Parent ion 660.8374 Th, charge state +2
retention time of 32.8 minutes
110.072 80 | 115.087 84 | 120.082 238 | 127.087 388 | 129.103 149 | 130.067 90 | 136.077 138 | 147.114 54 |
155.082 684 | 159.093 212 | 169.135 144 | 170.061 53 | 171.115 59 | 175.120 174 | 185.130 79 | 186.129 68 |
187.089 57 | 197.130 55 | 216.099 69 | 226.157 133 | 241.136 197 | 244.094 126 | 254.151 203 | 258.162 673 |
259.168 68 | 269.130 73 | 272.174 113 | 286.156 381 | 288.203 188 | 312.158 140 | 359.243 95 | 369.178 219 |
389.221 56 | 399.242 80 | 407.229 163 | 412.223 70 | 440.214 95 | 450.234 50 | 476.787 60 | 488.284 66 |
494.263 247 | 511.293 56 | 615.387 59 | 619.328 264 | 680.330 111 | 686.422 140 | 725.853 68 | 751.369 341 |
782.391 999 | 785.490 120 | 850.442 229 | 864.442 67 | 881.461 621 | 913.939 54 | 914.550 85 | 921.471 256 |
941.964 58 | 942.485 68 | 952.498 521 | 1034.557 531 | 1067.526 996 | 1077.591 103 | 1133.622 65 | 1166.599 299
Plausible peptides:
1. GPVDAVYMEALR [0.99]
Mass error: +4.4 ppm
Intensity explained: 54%
Bonds covered: 10 of 11
Neutral mass: 1319.660 Da
Fragment matches: 127.087 a2, 136.077 immonium Y, 155.082 b2, 169.135 PV-28 internal, 171.115 AV internal, 175.120 y1, 185.130 AL internal, 197.130 PV internal, 226.157 a3, 254.151 b3, 288.203 y2, 312.158 PVD internal, 359.243 y3, 369.178 b4, 412.223 a5, 440.214 b5, 488.284 y4, 619.328 y5, 782.391 y6, 864.442 y7-17, 881.461 y7, 952.498 y8, 1067.526 y9, 1166.599 y10
Another precursor seems to contribute: WVLAVAADSPYK, charge 2, m/z 660.36; its peaks: 147.114 y1, 286.156 b2, 399.242 b3, 407.229 y3, 494.263 y4, 680.330 y6, 751.369 y7, 921.471 y9, 1034.557 y10, 1133.622 y11

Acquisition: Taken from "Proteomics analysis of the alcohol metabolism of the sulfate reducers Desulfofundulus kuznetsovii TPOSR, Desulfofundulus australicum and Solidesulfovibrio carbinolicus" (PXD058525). Recorded for this sample: material: cells; genotype: wild type; treatment: electron donor: methanol; dose: 20 mM; medium: sulfate basal medium with cobalt and vitamin B12; time: mid-exponential phase. Proteolysis: trypsin. Fragment spectra were generated by HCD and measured on Orbitrap Exploris 480.